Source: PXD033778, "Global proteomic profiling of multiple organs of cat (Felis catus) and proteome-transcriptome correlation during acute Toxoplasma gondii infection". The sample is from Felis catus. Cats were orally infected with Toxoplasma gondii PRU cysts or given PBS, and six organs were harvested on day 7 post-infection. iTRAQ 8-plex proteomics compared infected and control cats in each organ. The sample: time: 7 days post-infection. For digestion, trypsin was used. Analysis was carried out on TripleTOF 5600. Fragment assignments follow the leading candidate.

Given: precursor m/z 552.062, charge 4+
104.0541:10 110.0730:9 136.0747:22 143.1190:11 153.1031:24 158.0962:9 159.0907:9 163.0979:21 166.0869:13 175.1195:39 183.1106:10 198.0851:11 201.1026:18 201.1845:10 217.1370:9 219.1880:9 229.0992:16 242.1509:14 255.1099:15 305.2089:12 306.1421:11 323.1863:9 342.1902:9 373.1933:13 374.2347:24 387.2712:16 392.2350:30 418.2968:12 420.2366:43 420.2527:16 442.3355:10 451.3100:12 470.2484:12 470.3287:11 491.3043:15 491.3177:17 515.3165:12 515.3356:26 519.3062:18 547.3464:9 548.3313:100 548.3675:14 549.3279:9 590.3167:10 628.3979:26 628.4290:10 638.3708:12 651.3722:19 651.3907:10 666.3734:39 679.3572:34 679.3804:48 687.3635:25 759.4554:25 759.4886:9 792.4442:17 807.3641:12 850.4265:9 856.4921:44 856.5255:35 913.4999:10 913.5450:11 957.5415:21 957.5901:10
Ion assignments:
175.12,y1 +R
387.27,y3 +VI
515.34,y4 +Q
759.46,y6 +ML
856.49,y7 +P
957.54,y8 +T
491.32,b2 +[iTRAQ8plex]-SV
548.33,b3 +G
679.38,b4 +M
792.44,b5 +I
420.24,y7-NH3++
242.15,int(IAG)
373.19,int(MLQ)
104.05,imm. M
Possible peptides:
- [iTRAQ8plex]-SVGMIAGGTGITPMLQVIR (99%)
Formula: C89[13C]7H169N26[15N]O27S2; Explained intensity: 37%; Order taken from the database: S1-V2, A6-I11, M14-L15, V17-I18